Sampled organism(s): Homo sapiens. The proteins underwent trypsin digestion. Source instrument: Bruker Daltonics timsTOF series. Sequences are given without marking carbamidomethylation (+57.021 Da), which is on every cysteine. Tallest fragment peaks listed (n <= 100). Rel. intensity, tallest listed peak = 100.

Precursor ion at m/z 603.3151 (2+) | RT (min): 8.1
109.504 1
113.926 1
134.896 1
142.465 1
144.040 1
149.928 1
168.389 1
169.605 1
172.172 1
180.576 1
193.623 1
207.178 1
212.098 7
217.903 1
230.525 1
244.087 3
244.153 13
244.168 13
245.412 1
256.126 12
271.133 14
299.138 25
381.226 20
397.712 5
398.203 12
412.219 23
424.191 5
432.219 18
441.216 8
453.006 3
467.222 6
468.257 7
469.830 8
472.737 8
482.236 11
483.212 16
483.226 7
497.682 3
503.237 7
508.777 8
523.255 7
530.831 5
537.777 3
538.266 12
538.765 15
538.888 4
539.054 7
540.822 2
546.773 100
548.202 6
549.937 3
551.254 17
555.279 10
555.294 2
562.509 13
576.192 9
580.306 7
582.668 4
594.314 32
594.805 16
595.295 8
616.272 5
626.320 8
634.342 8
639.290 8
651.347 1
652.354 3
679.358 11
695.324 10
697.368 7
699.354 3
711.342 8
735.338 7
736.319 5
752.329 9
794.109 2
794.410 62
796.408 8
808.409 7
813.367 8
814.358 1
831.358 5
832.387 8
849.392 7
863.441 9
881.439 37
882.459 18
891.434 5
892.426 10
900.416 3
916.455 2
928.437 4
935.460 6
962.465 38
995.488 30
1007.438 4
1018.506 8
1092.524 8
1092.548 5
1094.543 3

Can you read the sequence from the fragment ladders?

The precursor's neutral mass is 1204.616 Da, given m/z 603.3151 and charge 2+.

For the y series, read from the C-terminus and start from water plus a proton (19.018):
y2 244.168: +225.150 = a gap that may be K + P (this step gives no order)
y3 381.226: +137.058 = H
y4 468.257: +87.031 = S
y5 555.294: +87.037 = S
y6 626.320: +71.026 = A
y7 697.368: +71.048 = A
y8 794.410: +97.042 = P
y9 881.439: +87.029 = S
y10 995.488: +114.049 = N
y11 1092.548: +97.060 = P
How far from the last y ion to MH+? 113.07 = L/I

b series, N-terminal residue first, counted from a proton (1.007):
b? 412.219: +411.212 = a gap of unknown composition
b? 580.306: +168.087 = a gap that may be A + P (this step gives no order)
b? 651.347: +71.041 = A
b? 962.465: +311.118 = a gap of unknown composition
Subtracting water and the last b ion from MH+: 225.15 = a gap that may be K + P (this step gives no order)

Partial sequence: LPNSPAASSH<gap 225.150>. L = Leu or Ile.

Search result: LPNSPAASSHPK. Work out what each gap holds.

PK accounts for the 225.150 gap (calc. 225.148).
The peptide's calculated mass is 1204.620 Da.

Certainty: 99%
Assigned peaks: 546.773 -> y11^2; 794.410 -> y8; 962.465 -> b10; 881.439 -> y9; 594.314 -> precursor-H2O^2; 995.488 -> y10; 412.219 -> b4; 381.226 -> y3; 432.219 -> y9-H2O^2; 551.254 -> int(PAASSH); 594.805 -> precursor-NH3^2; 244.168 -> y2; 538.266 -> y5-NH3; 679.358 -> y7-H2O; 863.441 -> y9-H2O; 626.320 -> y6; 472.737 -> b10-H2O^2; 697.368 -> y7; 580.306 -> b6; 468.257 -> y4; 467.222 -> int(PNSPA); 1092.548 -> y11; 397.712 -> y8^2; 537.777 -> y11-H2O^2; 555.294 -> y5; 651.347 -> b7